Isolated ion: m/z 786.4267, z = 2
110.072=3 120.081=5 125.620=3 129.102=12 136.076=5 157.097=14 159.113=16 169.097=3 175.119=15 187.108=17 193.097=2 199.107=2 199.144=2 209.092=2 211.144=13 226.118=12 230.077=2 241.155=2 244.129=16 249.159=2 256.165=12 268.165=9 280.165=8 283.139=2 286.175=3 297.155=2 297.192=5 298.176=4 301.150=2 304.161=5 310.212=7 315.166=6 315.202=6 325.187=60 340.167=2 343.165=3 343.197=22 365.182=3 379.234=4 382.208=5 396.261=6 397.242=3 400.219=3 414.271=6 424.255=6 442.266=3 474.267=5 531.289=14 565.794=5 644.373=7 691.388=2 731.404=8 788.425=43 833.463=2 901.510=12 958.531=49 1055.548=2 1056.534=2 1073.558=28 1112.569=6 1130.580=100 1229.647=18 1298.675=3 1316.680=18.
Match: VGVSVGN[Deamidated]GIGSLGGIER
Confidence: 0.99
Monoisotopic mass: 1570.8315 Da
Bonds covered: 14 of 16
Taxon: Roseburia intestinalis
Neutral mass: 1570.839 Da
Residues the ladder does not order: V1-G2, G14-I15
What each peak is:
  175.119 y1+
  304.161 y2+
  474.267 y4+
  531.289 y5+
  644.373 y6+
  731.404 y7+
  788.425 y8+
  901.510 y9+
  958.531 y10+
  1073.558 y11+
  1130.580 y12+
  565.794 y12++
  1229.647 y13+
  1316.680 y14+
  157.097 b2+
  256.165 b3+
  343.197 b4+
  442.266 b5+
  400.219 y3-NH3+
  1055.548 y11-H2O+
  1056.534 y11-NH3+
  1112.569 y12-H2O+
  1298.675 y14-H2O+
  325.187 b4-H2O+
  424.255 b5-H2O+
  129.102 a2+
  315.202 a4+
  414.271 a5+
  159.113 int VS-CO
  169.097 int VS-H2O
  187.108 int VS
  226.118 int GVS-H2O
  230.077 int GN[Deamidated]G
  244.129 int GVS
  268.165 int VSV-H2O
  286.175 int VSV
  315.166 int GIGS

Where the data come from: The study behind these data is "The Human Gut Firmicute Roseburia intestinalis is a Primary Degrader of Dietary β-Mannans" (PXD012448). The biological material was derived from Roseburia intestinalis L1-82. The sample: strain: L1-82; genome: PRJNA30005; medium: YCFA with 0.5% acetylated galactoglucomannan; time: mid-exponential phase. Protease for the digest: trypsin. How were the spectra acquired? On Q Exactive, using HCD.